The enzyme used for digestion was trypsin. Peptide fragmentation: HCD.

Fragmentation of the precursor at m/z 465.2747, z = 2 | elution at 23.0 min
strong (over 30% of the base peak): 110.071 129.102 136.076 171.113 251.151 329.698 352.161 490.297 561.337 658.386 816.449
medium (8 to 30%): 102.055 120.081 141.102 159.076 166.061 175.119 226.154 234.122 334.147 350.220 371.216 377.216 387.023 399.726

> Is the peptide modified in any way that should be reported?
No.

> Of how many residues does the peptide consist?
Peptide length = 9 residues.

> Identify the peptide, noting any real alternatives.
IGTPALTTR [0.99]

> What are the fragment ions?
int GT (159.076), b2 (171.113), y1 (175.119), y6++ (329.698), y7-H2O++ (371.216), y3 (377.216), y8-H2O++ (399.726), y4 (490.297), y5 (561.337), y6 (658.386), y8 (816.449)

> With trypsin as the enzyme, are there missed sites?
No site was missed.

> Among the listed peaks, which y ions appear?
y1, y3, y4, y5, y6 and y8.

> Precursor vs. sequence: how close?
Referenced to the computed m/z of 465.2744, the error is +0.7 ppm.